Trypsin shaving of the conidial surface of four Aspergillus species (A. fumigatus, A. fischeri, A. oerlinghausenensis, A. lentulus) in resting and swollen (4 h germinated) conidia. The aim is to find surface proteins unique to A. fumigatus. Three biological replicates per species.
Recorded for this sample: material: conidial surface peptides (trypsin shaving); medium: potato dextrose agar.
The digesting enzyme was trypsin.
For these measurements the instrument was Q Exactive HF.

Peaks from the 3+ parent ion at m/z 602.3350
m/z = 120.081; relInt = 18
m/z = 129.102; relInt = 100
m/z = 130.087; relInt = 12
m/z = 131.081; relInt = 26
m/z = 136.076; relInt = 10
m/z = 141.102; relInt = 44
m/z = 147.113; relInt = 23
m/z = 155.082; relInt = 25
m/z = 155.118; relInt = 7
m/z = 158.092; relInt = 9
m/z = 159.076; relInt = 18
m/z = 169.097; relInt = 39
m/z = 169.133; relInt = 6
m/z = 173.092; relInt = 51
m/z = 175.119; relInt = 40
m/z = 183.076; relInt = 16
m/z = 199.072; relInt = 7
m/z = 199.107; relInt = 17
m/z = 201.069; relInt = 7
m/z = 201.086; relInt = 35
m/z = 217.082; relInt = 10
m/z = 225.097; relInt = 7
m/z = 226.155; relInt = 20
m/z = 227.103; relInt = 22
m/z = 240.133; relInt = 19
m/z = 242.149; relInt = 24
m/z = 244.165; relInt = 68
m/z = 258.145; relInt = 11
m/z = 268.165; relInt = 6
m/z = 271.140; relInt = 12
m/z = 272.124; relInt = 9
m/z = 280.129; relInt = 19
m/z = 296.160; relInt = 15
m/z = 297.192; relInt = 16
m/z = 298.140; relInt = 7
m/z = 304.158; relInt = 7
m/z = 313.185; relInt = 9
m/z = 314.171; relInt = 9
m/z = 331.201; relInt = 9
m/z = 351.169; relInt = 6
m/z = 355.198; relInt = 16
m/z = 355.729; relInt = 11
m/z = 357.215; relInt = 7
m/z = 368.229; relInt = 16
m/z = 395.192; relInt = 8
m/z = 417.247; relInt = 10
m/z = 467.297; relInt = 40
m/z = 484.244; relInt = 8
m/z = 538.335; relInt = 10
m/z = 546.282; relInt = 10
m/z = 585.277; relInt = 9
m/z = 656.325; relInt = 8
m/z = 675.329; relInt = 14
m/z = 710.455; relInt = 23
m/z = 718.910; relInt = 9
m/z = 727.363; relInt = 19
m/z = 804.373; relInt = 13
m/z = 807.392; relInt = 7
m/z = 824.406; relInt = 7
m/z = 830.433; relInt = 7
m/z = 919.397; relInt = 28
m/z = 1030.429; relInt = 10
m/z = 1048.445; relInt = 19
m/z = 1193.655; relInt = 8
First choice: EAPAPEKETAAPAKAVPK - 90%
Formula: C80H133N21O26
Calculated mass: 1803.9731 Da
Error: +5.6 ppm
Share of listed intensity explained: 47%
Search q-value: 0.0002
Precursor neutral mass: 1803.983 Da
Residues the ladder does not order: E1-A2, P5-A11, P12-V16
Peak labels:
- y1, 147.113
- y2, 244.165
- y7, 710.455
- y7^2, 355.729
- y14^2, 718.910
- b2, 201.086
- b3, 298.140
- y1-18, 129.102
- y1-17, 130.087
- y2-18, 226.155
- b2-18, 183.076
- b3-18, 280.129
- b4-18, 351.169
- a2, 173.092
- internal APA, 240.133
- internal AVP, 268.165
- internal PAK, 297.192
- internal PEK, 355.198
- internal APAK, 368.229
- internal PAPE, 395.192
- internal PAKAV, 467.297
- internal PEKETA, 656.325